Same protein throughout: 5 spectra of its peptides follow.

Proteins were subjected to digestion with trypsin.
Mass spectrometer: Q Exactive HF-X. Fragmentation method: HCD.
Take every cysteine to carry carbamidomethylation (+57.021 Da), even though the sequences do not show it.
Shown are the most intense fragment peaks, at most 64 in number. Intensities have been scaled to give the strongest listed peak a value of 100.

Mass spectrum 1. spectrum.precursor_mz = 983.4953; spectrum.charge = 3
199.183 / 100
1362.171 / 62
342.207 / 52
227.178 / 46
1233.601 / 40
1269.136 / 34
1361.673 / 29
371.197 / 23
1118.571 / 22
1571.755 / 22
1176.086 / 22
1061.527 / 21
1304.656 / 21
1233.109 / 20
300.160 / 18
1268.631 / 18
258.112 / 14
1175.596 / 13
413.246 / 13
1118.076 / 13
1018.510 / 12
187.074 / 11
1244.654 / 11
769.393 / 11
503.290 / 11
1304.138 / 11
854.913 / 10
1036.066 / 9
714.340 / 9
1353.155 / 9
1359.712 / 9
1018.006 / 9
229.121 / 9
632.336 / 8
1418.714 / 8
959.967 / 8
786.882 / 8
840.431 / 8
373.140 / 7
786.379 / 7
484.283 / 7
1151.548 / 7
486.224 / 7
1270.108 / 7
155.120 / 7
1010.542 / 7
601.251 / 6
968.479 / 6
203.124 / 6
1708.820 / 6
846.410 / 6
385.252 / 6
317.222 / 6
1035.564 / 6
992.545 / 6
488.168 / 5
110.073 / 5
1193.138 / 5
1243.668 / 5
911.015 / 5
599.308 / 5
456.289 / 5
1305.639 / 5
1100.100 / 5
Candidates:
1. ILDAADDLSVQVHPDDAYGLAHEGELGK | almost certain, 99%
Assigned peaks:
199.183 / 100 = a2
1362.171 / 62 = none
342.207 / 52 = b3
227.178 / 46 = b2
1233.601 / 40 = y23++ isotope
1269.136 / 34 = y24++ isotope
1361.673 / 29 = none
371.197 / 23 = int. LDAA
1118.571 / 22 = y21++ isotope
1571.755 / 22 = y15
1176.086 / 22 = none
1061.527 / 21 = y20++
1304.656 / 21 = none
1233.109 / 20 = y23++
300.160 / 18 = int. LDA
1268.631 / 18 = y24++
258.112 / 14 = int. DAA
1175.596 / 13 = y22++
413.246 / 13 = b4
1118.076 / 13 = y21++
1018.510 / 12 = y19++ isotope
187.074 / 11 = int. DA
1244.654 / 11 = y12
769.393 / 11 = y7
503.290 / 11 = y5
1304.138 / 11 = y25++
854.913 / 10 = y16++
1036.066 / 9 = none
714.340 / 9 = b7
1353.155 / 9 = y26-NH3++
1359.712 / 9 = b13-H2O
1018.006 / 9 = y19++
229.121 / 9 = int. LD
632.336 / 8 = y6
1418.714 / 8 = none
959.967 / 8 = y18-NH3++
786.882 / 8 = b15-NH3++
840.431 / 8 = y8
373.140 / 7 = int. DAAD
786.379 / 7 = y15++
484.283 / 7 = b5
1151.548 / 7 = none
486.224 / 7 = none
1270.108 / 7 = none
155.120 / 7 = none
1010.542 / 7 = y10
601.251 / 6 = none
968.479 / 6 = y18++
203.124 / 6 = none
1708.820 / 6 = y16
846.410 / 6 = none
385.252 / 6 = a4
317.222 / 6 = y3
1035.564 / 6 = none
992.545 / 6 = none
488.168 / 5 = none
110.073 / 5 = immonium H
1193.138 / 5 = none
1243.668 / 5 = none
911.015 / 5 = none
599.308 / 5 = b6
456.289 / 5 = a5
1305.639 / 5 = none
1100.100 / 5 = none

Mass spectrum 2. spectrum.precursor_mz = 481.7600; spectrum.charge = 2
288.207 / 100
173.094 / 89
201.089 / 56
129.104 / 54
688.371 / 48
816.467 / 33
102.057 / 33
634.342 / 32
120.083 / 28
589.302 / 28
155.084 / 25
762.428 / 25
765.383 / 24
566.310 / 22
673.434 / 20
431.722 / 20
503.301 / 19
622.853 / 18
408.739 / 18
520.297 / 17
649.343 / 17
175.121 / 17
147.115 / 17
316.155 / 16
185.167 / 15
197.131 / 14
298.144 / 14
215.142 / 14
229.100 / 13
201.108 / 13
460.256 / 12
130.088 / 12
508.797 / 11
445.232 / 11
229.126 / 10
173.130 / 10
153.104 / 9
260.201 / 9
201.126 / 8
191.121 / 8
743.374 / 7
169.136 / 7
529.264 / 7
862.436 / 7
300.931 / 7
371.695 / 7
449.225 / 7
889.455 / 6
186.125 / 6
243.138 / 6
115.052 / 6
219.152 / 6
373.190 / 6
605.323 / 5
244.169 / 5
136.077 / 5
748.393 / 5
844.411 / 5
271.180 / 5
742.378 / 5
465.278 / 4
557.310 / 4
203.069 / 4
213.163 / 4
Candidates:
1. AELETMIR | almost certain, 98%
Assigned peaks:
288.207 / 100 = y2
173.094 / 89 = a2
201.089 / 56 = b2
129.104 / 54 = none
688.371 / 48 = none
816.467 / 33 = none
102.057 / 33 = immonium E
634.342 / 32 = none
120.083 / 28 = none
589.302 / 28 = none
155.084 / 25 = none
762.428 / 25 = y6
765.383 / 24 = none
566.310 / 22 = none
673.434 / 20 = none
431.722 / 20 = none
503.301 / 19 = none
622.853 / 18 = none
408.739 / 18 = none
520.297 / 17 = y4
649.343 / 17 = y5
175.121 / 17 = y1
147.115 / 17 = none
316.155 / 16 = none
185.167 / 15 = none
197.131 / 14 = none
298.144 / 14 = none
215.142 / 14 = none
229.100 / 13 = none
201.108 / 13 = none
460.256 / 12 = none
130.088 / 12 = none
508.797 / 11 = none
445.232 / 11 = none
229.126 / 10 = none
173.130 / 10 = none
153.104 / 9 = none
260.201 / 9 = none
201.126 / 8 = none
191.121 / 8 = none
743.374 / 7 = none
169.136 / 7 = none
529.264 / 7 = none
862.436 / 7 = none
300.931 / 7 = none
371.695 / 7 = none
449.225 / 7 = none
889.455 / 6 = none
186.125 / 6 = none
243.138 / 6 = none
115.052 / 6 = none
219.152 / 6 = none
373.190 / 6 = none
605.323 / 5 = none
244.169 / 5 = none
136.077 / 5 = none
748.393 / 5 = none
844.411 / 5 = none
271.180 / 5 = y2-NH3
742.378 / 5 = none
465.278 / 4 = none
557.310 / 4 = none
203.069 / 4 = none
213.163 / 4 = none
Probable second peptide in the scan: AEIDSLKVEGDLR (3+), giving y4 = 460.256, y5 = 589.302, y6 = 688.371, y7 = 816.467

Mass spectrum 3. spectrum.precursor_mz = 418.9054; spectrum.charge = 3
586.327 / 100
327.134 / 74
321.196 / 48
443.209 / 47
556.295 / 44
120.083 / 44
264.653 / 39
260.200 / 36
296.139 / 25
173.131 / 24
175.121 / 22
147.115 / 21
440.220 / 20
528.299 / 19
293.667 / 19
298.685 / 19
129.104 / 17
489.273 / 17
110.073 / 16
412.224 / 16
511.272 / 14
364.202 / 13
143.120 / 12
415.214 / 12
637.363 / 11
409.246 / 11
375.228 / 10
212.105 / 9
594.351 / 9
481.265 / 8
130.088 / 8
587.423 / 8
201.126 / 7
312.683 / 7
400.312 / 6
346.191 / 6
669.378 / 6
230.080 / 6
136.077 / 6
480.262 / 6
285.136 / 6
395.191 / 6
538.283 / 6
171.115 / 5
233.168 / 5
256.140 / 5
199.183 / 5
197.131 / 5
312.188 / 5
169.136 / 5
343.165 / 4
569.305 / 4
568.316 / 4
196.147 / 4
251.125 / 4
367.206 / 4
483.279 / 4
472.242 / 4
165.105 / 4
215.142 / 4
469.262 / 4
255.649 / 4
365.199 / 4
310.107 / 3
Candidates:
1. GTHFILPNDIK | almost certain, 99%
Assigned peaks:
586.327 / 100 = y5
327.134 / 74 = int. PND
321.196 / 48 = none
443.209 / 47 = b4
556.295 / 44 = b5
120.083 / 44 = immonium F
264.653 / 39 = none
260.200 / 36 = y2
296.139 / 25 = b3
173.131 / 24 = none
175.121 / 22 = none
147.115 / 21 = y1
440.220 / 20 = int. LPND
528.299 / 19 = a5
293.667 / 19 = y5++
298.685 / 19 = none
129.104 / 17 = y1-H2O
489.273 / 17 = y4
110.073 / 16 = immonium H
412.224 / 16 = none
511.272 / 14 = none
364.202 / 13 = none
143.120 / 12 = none
415.214 / 12 = a4
637.363 / 11 = none
409.246 / 11 = none
375.228 / 10 = y3
212.105 / 9 = int. PN
594.351 / 9 = none
481.265 / 8 = none
130.088 / 8 = y1-NH3
587.423 / 8 = none
201.126 / 7 = none
312.683 / 7 = none
400.312 / 6 = none
346.191 / 6 = none
669.378 / 6 = b6
230.080 / 6 = int. ND
136.077 / 6 = none
480.262 / 6 = none
285.136 / 6 = int. HF
395.191 / 6 = none
538.283 / 6 = b5-H2O
171.115 / 5 = none
233.168 / 5 = none
256.140 / 5 = none
199.183 / 5 = none
197.131 / 5 = none
312.188 / 5 = none
169.136 / 5 = none
343.165 / 4 = int. NDI
569.305 / 4 = y5-NH3
568.316 / 4 = y5-H2O
196.147 / 4 = none
251.125 / 4 = none
367.206 / 4 = none
483.279 / 4 = none
472.242 / 4 = y4-NH3
165.105 / 4 = none
215.142 / 4 = none
469.262 / 4 = none
255.649 / 4 = none
365.199 / 4 = none
310.107 / 3 = none

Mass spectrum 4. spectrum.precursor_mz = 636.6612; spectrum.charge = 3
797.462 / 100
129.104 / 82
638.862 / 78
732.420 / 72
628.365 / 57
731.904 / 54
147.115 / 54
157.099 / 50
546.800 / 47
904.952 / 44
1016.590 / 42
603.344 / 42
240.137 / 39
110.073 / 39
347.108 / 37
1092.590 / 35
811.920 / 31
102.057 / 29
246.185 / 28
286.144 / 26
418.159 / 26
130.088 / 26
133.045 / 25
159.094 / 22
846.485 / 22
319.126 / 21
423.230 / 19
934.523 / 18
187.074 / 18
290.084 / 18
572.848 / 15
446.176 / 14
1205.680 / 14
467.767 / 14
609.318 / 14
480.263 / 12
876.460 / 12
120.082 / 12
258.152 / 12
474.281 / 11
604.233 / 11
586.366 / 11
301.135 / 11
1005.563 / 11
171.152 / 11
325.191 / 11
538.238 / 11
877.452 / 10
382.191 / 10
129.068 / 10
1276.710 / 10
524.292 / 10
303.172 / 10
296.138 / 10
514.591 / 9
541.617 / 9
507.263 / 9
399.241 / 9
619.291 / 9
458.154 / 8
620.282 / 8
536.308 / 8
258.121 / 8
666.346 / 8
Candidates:
1. VGECWAISAHPNGPSVVK | almost certain, 99%
Assigned peaks:
797.462 / 100 = y8
129.104 / 82 = a2
638.862 / 78 = y13++
732.420 / 72 = none
628.365 / 57 = none
731.904 / 54 = y14++
147.115 / 54 = y1
157.099 / 50 = b2
546.800 / 47 = y11++
904.952 / 44 = y17++
1016.590 / 42 = none
603.344 / 42 = y12++
240.137 / 39 = none
110.073 / 39 = immonium H
347.108 / 37 = int. GEC
1092.590 / 35 = y11
811.920 / 31 = y15++
102.057 / 29 = immonium E
246.185 / 28 = y2
286.144 / 26 = b3
418.159 / 26 = int. CWA
130.088 / 26 = y1-NH3
133.045 / 25 = immonium C(cam)
159.094 / 22 = immonium W
846.485 / 22 = none
319.126 / 21 = none
423.230 / 19 = none
934.523 / 18 = y9
187.074 / 18 = int. GE
290.084 / 18 = int. EC
572.848 / 15 = none
446.176 / 14 = b4
1205.680 / 14 = y12
467.767 / 14 = y9++
609.318 / 14 = none
480.263 / 12 = none
876.460 / 12 = none
120.082 / 12 = none
258.152 / 12 = none
474.281 / 11 = none
604.233 / 11 = none
586.366 / 11 = y6
301.135 / 11 = none
1005.563 / 11 = y10
171.152 / 11 = none
325.191 / 11 = none
538.238 / 11 = none
877.452 / 10 = none
382.191 / 10 = none
129.068 / 10 = none
1276.710 / 10 = y13
524.292 / 10 = none
303.172 / 10 = none
296.138 / 10 = int. SAH
514.591 / 9 = none
541.617 / 9 = y15+++
507.263 / 9 = none
399.241 / 9 = none
619.291 / 9 = none
458.154 / 8 = none
620.282 / 8 = none
536.308 / 8 = none
258.121 / 8 = none
666.346 / 8 = none

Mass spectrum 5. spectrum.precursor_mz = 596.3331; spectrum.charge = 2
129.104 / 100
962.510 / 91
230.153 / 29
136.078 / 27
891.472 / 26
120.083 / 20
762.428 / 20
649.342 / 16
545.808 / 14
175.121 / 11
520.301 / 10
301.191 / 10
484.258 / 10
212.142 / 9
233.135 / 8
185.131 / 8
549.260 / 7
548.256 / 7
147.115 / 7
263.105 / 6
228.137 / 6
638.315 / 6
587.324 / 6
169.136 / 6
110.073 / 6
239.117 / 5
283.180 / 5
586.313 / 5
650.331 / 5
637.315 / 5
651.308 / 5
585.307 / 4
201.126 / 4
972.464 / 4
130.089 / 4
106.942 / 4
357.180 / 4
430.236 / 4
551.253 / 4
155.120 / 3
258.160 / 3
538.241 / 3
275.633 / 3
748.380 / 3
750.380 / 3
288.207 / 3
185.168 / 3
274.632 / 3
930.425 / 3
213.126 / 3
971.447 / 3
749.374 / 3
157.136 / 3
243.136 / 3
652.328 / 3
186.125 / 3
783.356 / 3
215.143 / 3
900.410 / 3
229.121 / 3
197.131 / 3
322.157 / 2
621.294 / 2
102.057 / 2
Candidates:
1. TKAELETMIR | almost certain, 99%
Assigned peaks:
129.104 / 100 = none
962.510 / 91 = y8
230.153 / 29 = b2
136.078 / 27 = none
891.472 / 26 = y7
120.083 / 20 = none
762.428 / 20 = y6
649.342 / 16 = y5
545.808 / 14 = y9++
175.121 / 11 = y1
520.301 / 10 = y4
301.191 / 10 = b3
484.258 / 10 = none
212.142 / 9 = b2-H2O
233.135 / 8 = none
185.131 / 8 = none
549.260 / 7 = none
548.256 / 7 = none
147.115 / 7 = none
263.105 / 6 = none
228.137 / 6 = none
638.315 / 6 = none
587.324 / 6 = p-H2O++
169.136 / 6 = none
110.073 / 6 = none
239.117 / 5 = none
283.180 / 5 = b3-H2O
586.313 / 5 = none
650.331 / 5 = none
637.315 / 5 = none
651.308 / 5 = none
585.307 / 4 = none
201.126 / 4 = none
972.464 / 4 = none
130.089 / 4 = none
106.942 / 4 = none
357.180 / 4 = none
430.236 / 4 = b4
551.253 / 4 = none
155.120 / 3 = none
258.160 / 3 = none
538.241 / 3 = none
275.633 / 3 = none
748.380 / 3 = none
750.380 / 3 = none
288.207 / 3 = y2
185.168 / 3 = none
274.632 / 3 = none
930.425 / 3 = none
213.126 / 3 = b2-NH3
971.447 / 3 = none
749.374 / 3 = none
157.136 / 3 = none
243.136 / 3 = int. EL
652.328 / 3 = none
186.125 / 3 = none
783.356 / 3 = none
215.143 / 3 = int. EL-CO
900.410 / 3 = none
229.121 / 3 = none
197.131 / 3 = none
322.157 / 2 = none
621.294 / 2 = none
102.057 / 2 = immonium E

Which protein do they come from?
Mannose-6-phosphate isomerase (manA, A0AAW9JL77, Carnobacterium maltaromaticum).

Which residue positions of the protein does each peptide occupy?
VGECWAISAHPNGPSVVK (34-51), ILDAADDLSVQVHPDDAYGLAHEGELGK (85-112), TKAELETMIR (135-144), AELETMIR (137-144), GTHFILPNDIK (290-300).

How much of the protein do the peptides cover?
67 of 320 amino acid residues (21%).